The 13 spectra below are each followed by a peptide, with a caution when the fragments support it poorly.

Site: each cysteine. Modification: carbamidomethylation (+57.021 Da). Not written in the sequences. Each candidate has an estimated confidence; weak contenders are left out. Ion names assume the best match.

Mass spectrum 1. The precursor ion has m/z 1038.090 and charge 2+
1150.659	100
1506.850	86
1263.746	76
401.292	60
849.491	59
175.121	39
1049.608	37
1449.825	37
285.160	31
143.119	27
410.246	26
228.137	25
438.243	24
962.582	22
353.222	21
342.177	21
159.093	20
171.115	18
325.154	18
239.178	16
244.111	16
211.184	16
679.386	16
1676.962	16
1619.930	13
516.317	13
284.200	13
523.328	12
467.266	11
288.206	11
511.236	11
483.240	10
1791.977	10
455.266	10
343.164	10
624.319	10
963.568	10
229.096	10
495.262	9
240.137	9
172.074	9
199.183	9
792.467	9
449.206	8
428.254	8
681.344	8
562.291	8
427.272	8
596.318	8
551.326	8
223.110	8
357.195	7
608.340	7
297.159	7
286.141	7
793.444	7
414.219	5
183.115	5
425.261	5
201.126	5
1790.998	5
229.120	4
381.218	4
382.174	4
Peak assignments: 175.121 is y1, 288.206 is y2, 401.292 is y3, 516.317 is y4, 679.386 is y5, 792.467 is y6, 849.491 is y7, 962.582 is y8, 1049.608 is y9, 1150.659 is y10, 1263.746 is y11, 1449.825 is y12, 1506.850 is y13, 1619.930 is y14, 1676.962 is y15, 1790.998 is y16, 171.115 is b2, 284.200 is b3, 455.266 is b5, 381.218 is b4-NH3, 438.243 is b5-NH3, 551.326 is b6-NH3, 608.340 is b7-NH3, 793.444 is b8-H2O, 143.119 is a2, 427.272 is a5, 172.074 is internal NG, 183.115 is internal SI-H2O, 201.126 is internal SI, 228.137 is internal IN, 229.120 is internal DI, 244.111 is internal GW, 285.160 is internal ING, 342.177 is internal NGLG, 357.195 is internal LGW, 414.219 is internal GLGW, 449.206 is internal GLYD, 159.093 is immonium W, 1791.977 is y16 isotope
Suggested sequence: GIINGLGWITSIGLYDILR at M+1 (confidence 0.80) or GIIN(deam)GLGWITSIGLYDILR (confidence 0.10)
Deamidation and a 13C precursor both add about 1 Da.

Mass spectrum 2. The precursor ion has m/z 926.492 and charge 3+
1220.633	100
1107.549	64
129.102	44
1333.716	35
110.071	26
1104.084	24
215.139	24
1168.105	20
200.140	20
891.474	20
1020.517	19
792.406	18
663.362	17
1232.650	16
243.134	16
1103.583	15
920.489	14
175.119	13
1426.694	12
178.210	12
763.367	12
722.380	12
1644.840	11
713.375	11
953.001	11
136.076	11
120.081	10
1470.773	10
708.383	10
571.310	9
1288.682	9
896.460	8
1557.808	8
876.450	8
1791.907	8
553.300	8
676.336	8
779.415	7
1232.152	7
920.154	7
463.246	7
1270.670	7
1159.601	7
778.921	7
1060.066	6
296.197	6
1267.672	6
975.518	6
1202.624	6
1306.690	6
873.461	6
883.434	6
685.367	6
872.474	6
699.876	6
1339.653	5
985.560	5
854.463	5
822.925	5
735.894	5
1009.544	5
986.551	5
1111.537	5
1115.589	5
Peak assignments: 175.119 is y1, 463.246 is y3, 663.362 is y5, 792.406 is y6, 891.474 is y7, 1020.517 is y8, 1107.549 is y9, 1220.633 is y10, 1333.716 is y11, 1470.773 is y12, 735.894 is y12^2, 1557.808 is y13, 779.415 is y13^2, 1644.840 is y14, 822.925 is y14^2, 1791.907 is y15, 896.460 is y15^2, 953.001 is y16^2, 1009.544 is y17^2, 1060.066 is y18^2, 1103.583 is y19^2, 1168.105 is y20^2, 1232.152 is y21^2, 1267.672 is y22^2, 243.134 is b2, 571.310 is b5, 872.474 is b8, 985.560 is b9, 1306.690 is b12, 722.380 is b13^2, 778.921 is b14^2, 873.461 is y7-H2O, 1159.601 is y20-NH3^2, 553.300 is b5-H2O, 854.463 is b8-H2O, 1202.624 is b11-NH3, 1288.682 is b12-H2O, 713.375 is b13-H2O^2, 215.139 is a2, 920.154 is precursor-H2O^3, 920.489 is precursor-NH3^3, 200.140 is internal AK, 110.071 is immonium H, 120.081 is immonium F, 986.551 is b9 isotope, 1104.084 is y19^2 isotope, 1232.650 is y21^2 isotope
Suggested sequence: ELAKESTILFSSHILSEVESICKR at M+1 (confidence 0.99)

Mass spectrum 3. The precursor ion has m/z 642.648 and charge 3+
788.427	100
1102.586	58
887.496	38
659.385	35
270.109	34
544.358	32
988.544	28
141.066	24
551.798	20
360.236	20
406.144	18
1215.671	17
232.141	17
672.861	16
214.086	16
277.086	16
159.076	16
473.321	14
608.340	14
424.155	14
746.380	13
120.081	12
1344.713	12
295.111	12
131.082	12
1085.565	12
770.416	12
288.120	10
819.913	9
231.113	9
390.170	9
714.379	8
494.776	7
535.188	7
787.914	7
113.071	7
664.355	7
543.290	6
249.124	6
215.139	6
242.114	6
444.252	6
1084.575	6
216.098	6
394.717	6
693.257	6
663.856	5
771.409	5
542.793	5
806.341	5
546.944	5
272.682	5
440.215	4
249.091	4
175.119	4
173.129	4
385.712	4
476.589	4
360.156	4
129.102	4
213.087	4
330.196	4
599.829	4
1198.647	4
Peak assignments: 175.119 is y1, 232.141 is y2, 360.236 is y3, 473.321 is y4, 544.358 is y5, 272.682 is y5^2, 659.385 is y6, 330.196 is y6^2, 788.427 is y7, 394.717 is y7^2, 887.496 is y8, 444.252 is y8^2, 988.544 is y9, 494.776 is y9^2, 1102.586 is y10, 551.798 is y10^2, 1215.671 is y11, 608.340 is y11^2, 1344.713 is y12, 672.861 is y12^2, 746.380 is y13^2, 819.913 is y14^2, 546.944 is y14^3, 159.076 is b2, 288.120 is b3, 770.416 is y7-H2O, 385.712 is y7-H2O^2, 1084.575 is y10-H2O, 1085.565 is y10-NH3, 542.793 is y10-H2O^2, 543.290 is y10-NH3^2, 1198.647 is y11-NH3, 599.829 is y11-NH3^2, 663.856 is y12-H2O^2, 714.379 is y13-CH4SO^2, 787.914 is y14-CH4SO^2, 141.066 is b2-H2O, 270.109 is b3-H2O, 693.257 is b6-H2O, 806.341 is b7-H2O, 131.082 is a2, 216.098 is internal NT, 249.091 is internal M(ox)E-CO, 277.086 is internal M(ox)E, 295.111 is internal FM(ox), 390.170 is internal M(ox)EI, 406.144 is internal EFM(ox)-H2O, 424.155 is internal EFM(ox), 120.081 is immonium F, 664.355 is y12-H2O^2 isotope, 771.409 is y7-H2O isotope
Suggested sequence: GTEFM(ox)EINTVEDAIKGR (confidence 0.99)

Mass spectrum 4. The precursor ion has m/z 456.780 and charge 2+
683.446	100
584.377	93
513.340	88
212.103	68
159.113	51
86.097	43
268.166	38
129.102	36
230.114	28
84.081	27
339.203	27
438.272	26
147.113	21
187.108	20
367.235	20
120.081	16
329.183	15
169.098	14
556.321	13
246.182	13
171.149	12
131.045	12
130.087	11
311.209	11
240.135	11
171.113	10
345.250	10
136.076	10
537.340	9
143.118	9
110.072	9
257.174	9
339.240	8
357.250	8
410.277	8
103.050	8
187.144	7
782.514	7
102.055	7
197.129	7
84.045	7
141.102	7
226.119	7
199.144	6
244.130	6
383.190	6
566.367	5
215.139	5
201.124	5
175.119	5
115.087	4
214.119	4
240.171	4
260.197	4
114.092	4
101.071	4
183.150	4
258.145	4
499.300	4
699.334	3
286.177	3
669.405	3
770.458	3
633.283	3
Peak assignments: 147.113 is y1, 246.182 is y2, 345.250 is y3, 513.340 is y5, 257.174 is y5^2, 584.377 is y6, 683.446 is y7, 782.514 is y8, 129.102 is y1-H2O, 130.087 is y1-NH3, 102.055 is a1, 201.124 is a2, 240.135 is internal APA, 268.166 is internal VAP, 339.203 is internal VAPA, 367.235 is internal VVAP, 84.081 is immonium K-NH3
Suggested sequence: (ac)-SVVAPAVVK at M+1 (confidence 0.90)

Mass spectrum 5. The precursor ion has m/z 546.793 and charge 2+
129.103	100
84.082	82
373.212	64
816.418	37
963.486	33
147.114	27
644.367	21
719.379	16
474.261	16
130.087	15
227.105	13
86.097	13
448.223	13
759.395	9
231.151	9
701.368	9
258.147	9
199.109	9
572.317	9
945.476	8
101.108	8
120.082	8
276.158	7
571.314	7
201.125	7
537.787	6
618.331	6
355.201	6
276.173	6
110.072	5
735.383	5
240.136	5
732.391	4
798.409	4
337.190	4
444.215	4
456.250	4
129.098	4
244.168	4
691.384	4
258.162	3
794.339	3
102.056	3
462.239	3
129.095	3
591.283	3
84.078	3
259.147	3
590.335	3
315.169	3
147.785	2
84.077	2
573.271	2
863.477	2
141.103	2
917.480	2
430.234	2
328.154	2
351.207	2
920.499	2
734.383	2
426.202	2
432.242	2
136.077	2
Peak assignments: 147.114 is y1, 276.158 is y2, 373.212 is y3, 474.261 is y4, 644.367 is y6, 759.395 is y7, 963.486 is y9, 276.173 is b2, 448.223 is b4, 618.331 is b6, 719.379 is b7, 945.476 is b9, 129.103 is y1-H2O, 130.087 is y1-NH3, 258.147 is y2-H2O, 355.201 is y3-H2O, 456.250 is y4-H2O, 258.162 is b2-H2O, 259.147 is b2-NH3, 701.368 is b7-H2O, 101.108 is a1, 590.335 is a6, 691.384 is a7, 917.480 is a9, 537.787 is precursor-NH3^2, 199.109 is internal TP, 227.105 is internal PE, 328.154 is internal TPE, 84.082 is immonium K-NH3, 86.097 is immonium L/I, 102.056 is immonium E, 120.082 is immonium F
Suggested sequence: KFGN(deam)GITPEK at M+1 (confidence 0.99)

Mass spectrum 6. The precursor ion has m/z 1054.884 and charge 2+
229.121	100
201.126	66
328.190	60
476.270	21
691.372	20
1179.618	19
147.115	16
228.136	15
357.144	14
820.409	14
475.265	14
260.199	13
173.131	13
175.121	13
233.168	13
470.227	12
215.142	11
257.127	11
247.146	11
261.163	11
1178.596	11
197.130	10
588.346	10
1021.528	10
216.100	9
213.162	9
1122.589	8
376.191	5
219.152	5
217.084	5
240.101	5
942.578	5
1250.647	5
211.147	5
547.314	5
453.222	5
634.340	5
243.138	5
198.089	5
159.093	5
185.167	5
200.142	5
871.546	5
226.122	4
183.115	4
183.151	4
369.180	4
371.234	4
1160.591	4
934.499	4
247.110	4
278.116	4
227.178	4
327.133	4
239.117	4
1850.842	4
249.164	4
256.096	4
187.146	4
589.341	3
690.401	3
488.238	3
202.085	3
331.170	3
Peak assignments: none made
Suggested sequence: none found

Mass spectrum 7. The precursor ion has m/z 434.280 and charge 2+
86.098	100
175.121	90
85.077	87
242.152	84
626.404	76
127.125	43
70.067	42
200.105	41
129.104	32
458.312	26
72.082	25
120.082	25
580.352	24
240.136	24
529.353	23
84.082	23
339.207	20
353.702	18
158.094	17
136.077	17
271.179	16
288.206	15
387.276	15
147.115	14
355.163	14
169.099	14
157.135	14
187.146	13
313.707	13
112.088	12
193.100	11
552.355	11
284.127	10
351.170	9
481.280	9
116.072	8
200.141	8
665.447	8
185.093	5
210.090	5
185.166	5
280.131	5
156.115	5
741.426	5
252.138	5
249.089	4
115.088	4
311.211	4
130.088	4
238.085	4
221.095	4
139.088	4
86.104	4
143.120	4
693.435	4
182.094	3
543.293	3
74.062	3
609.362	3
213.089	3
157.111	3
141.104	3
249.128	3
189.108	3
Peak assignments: 175.121 is y1, 288.206 is y2, 387.276 is y3, 271.179 is y5^2, 481.280 is b5, 580.352 is b6, 693.435 is b7, 157.111 is y1-H2O, 158.094 is y1-NH3, 552.355 is a6, 665.447 is a7, 70.067 is immonium P, 72.082 is immonium V, 84.082 is immonium K-NH3, 86.098 is immonium L/I, 112.088 is immonium R-NH3
Suggested sequence: (ac)-VKGPGVLR (confidence 0.99)

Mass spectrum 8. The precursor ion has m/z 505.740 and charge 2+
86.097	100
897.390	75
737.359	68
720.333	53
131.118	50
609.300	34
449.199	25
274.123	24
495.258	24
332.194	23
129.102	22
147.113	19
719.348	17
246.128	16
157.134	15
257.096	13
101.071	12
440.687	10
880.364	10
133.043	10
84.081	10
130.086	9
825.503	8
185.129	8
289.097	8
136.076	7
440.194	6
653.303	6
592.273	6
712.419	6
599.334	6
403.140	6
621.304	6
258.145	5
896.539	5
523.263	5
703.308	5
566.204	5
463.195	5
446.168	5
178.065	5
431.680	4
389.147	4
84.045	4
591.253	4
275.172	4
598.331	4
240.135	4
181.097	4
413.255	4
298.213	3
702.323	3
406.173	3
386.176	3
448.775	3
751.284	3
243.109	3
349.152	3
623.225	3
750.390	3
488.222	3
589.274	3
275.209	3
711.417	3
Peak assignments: 147.113 is y1, 275.172 is y2, 332.194 is y3, 495.258 is y4, 609.300 is y5, 737.359 is y6, 897.390 is y7, 449.199 is y7^2, 274.123 is b2, 129.102 is y1-H2O, 130.086 is y1-NH3, 258.145 is y2-NH3, 592.273 is y5-NH3, 720.333 is y6-NH3, 880.364 is y7-NH3, 440.687 is y7-NH3^2, 246.128 is a2, 243.109 is internal QN, 289.097 is internal CQ, 349.152 is internal YGQ, 403.140 is internal CQN, 406.173 is internal QNY, 463.195 is internal QNYG, 566.204 is internal CQNY, 84.045 is immonium Q-NH3, 84.081 is immonium K-NH3, 86.097 is immonium L/I, 101.071 is immonium Q, 133.043 is immonium C(cam), 136.076 is immonium Y
Suggested sequence: LCQNYGQK (confidence 0.99)

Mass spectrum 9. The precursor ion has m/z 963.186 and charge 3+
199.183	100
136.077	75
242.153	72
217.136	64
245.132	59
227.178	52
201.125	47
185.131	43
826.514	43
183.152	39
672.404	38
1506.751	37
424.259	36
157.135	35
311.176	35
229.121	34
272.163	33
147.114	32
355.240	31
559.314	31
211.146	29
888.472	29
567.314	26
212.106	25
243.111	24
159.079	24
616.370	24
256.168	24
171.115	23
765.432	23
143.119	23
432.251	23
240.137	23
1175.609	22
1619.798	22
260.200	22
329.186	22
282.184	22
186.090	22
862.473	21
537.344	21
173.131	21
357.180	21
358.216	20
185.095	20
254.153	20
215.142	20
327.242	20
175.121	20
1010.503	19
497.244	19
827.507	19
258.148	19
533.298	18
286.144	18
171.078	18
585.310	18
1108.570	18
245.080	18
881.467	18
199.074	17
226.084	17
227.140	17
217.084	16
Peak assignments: none made
Suggested sequence: none found

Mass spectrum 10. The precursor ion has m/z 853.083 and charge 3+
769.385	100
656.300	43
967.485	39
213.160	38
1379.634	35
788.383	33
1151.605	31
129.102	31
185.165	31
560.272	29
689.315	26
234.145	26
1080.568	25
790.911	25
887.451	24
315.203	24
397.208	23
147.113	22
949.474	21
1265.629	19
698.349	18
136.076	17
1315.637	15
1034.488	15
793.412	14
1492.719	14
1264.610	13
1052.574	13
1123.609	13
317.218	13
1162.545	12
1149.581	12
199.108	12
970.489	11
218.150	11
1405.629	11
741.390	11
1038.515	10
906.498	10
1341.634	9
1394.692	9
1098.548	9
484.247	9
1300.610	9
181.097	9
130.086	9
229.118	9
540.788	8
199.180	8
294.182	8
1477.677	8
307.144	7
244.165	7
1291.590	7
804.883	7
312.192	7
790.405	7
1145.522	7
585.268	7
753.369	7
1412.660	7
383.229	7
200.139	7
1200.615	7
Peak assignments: 147.113 is y1, 234.145 is y2, 397.208 is y3, 199.108 is y3^2, 560.272 is y4, 689.315 is y5, 788.383 is y6, 887.451 is y7, 1034.488 is y8, 1162.545 is y9, 1291.590 is y10, 1405.629 is y11, 656.300 is b6, 769.385 is b7, 967.485 is b9, 484.247 is b9^2, 1080.568 is b10, 540.788 is b10^2, 1151.605 is b11, 1394.692 is b13, 129.102 is y1-H2O, 130.086 is y1-NH3, 970.489 is y8-CH4SO, 1098.548 is y9-CH4SO, 1145.522 is y9-NH3, 1341.634 is y11-CH4SO, 1412.660 is y12-CH4SO, 949.474 is b9-H2O, 753.369 is b14-NH3^2, 741.390 is a7, 1052.574 is a10, 1123.609 is a11, 229.118 is internal VE, 294.182 is internal IPT-H2O, 312.192 is internal IPT, 383.229 is internal PTLA, 585.268 is internal PSRDE, 698.349 is internal PSRDEI, 136.076 is immonium Y
Suggested sequence: APSRDEIPTLANEQM(ox)VVEYYSK at M+1 (confidence 0.99)

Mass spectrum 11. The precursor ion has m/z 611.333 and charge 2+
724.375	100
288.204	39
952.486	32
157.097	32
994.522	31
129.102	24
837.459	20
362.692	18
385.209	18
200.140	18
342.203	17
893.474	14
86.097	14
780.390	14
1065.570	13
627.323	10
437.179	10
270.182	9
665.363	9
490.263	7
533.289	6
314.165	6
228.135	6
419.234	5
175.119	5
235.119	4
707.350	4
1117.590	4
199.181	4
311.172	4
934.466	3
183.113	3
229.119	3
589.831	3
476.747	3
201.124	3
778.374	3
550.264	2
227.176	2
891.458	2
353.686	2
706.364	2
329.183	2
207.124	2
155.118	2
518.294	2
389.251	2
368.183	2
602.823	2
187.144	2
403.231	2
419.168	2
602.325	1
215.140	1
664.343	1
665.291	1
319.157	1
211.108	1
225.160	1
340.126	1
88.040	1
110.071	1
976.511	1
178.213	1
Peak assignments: 175.119 is y1, 288.204 is y2, 403.231 is y3, 490.263 is y4, 627.323 is y5, 314.165 is y5^2, 724.375 is y6, 362.692 is y6^2, 837.459 is y7, 419.234 is y7^2, 952.486 is y8, 476.747 is y8^2, 1065.570 is y9, 533.289 is y9^2, 706.364 is y6-H2O, 707.350 is y6-NH3, 353.686 is y6-H2O^2, 602.325 is precursor-NH3^2, 201.124 is internal LD-CO, 207.124 is internal PH-CO, 229.119 is internal LD, 235.119 is internal PH, 340.126 is internal HSD, 342.203 is internal LDL, 437.179 is internal PHSD, 550.264 is internal PHSDL, 86.097 is immonium L/I, 88.040 is immonium D, 110.071 is immonium H, 602.823 is precursor-NH3^2 isotope
Suggested sequence: (ac)-ILDLPHSDLR at M+1 (confidence 0.90)

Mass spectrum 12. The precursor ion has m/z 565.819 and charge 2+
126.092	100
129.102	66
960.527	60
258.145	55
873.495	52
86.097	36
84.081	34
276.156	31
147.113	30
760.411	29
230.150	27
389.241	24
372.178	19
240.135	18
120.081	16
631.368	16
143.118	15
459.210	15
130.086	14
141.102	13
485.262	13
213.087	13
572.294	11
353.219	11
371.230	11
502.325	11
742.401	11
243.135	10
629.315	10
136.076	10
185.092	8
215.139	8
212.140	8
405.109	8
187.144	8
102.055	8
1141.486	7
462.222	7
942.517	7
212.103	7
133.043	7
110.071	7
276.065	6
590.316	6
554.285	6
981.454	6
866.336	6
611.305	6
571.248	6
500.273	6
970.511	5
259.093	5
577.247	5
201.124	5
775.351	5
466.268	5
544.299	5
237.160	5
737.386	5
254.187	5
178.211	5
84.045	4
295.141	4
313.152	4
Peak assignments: 147.113 is y1, 276.156 is y2, 389.241 is y3, 502.325 is y4, 631.368 is y5, 760.411 is y6, 873.495 is y7, 960.527 is y8, 258.145 is b2, 371.230 is b3, 500.273 is b4, 629.315 is b5, 742.401 is b6, 129.102 is y1-H2O, 130.086 is y1-NH3, 942.517 is y8-H2O, 240.135 is b2-H2O, 353.219 is b3-H2O, 611.305 is b5-H2O, 143.118 is a1, 230.150 is a2, 201.124 is internal SL, 215.139 is internal LE-CO, 243.135 is internal LE, 259.093 is internal EE, 372.178 is internal LEE, 459.210 is internal SLEE, 485.262 is internal LEEI, 84.045 is immonium E-H2O, 84.081 is immonium K-NH3, 86.097 is immonium L/I, 102.055 is immonium E
Suggested sequence: (ac)-KSLEEIIEK (confidence 0.99)

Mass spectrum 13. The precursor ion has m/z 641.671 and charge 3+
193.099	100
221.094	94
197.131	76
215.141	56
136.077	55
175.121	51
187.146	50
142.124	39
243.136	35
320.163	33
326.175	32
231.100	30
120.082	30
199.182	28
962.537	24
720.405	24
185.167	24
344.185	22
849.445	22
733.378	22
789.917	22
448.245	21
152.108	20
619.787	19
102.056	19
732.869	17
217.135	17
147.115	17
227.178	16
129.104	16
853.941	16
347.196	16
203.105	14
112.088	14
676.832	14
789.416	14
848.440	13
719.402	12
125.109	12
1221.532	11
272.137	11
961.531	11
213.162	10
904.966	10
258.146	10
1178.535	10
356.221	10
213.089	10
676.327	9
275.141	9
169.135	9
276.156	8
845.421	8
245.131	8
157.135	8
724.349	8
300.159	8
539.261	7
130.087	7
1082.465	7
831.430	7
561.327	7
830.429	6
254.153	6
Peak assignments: none made
Suggested sequence: unknown

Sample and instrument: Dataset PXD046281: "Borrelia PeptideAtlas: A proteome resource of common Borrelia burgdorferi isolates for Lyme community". The sample under study is from Borreliella burgdorferi. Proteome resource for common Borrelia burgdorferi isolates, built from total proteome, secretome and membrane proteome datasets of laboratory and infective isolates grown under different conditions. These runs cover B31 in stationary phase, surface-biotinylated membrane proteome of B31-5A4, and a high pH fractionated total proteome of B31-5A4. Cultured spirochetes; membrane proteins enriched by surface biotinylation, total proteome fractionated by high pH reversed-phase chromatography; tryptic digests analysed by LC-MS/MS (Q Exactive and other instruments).